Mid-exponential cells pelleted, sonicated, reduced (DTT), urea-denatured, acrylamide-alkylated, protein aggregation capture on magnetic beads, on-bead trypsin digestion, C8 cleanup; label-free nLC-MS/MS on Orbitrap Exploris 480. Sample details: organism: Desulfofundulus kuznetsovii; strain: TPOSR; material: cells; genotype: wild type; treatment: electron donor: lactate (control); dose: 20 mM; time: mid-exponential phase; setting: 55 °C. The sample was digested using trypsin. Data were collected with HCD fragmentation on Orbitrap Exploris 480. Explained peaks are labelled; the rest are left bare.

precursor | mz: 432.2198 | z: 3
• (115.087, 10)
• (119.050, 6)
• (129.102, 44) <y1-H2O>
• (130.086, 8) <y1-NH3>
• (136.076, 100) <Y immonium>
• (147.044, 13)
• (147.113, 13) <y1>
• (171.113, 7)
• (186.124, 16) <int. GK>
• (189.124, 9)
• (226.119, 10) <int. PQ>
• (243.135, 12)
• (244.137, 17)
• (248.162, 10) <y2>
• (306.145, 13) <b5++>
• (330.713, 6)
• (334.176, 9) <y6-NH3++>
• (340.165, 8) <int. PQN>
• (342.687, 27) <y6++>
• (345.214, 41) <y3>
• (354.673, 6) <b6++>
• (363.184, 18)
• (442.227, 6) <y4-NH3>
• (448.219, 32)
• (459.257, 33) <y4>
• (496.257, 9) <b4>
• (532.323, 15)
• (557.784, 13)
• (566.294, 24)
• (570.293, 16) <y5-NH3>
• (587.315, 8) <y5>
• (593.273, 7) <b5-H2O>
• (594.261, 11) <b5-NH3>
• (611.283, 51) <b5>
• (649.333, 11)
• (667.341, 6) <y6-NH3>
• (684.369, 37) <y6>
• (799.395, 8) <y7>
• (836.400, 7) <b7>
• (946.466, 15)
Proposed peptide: FGKYDPQNPTK, 99%
Modifications: none
Chemical formula: C59H87N15O18
Measured neutral mass: 1293.638 Da
Residues the ladder does not order: F1-Y4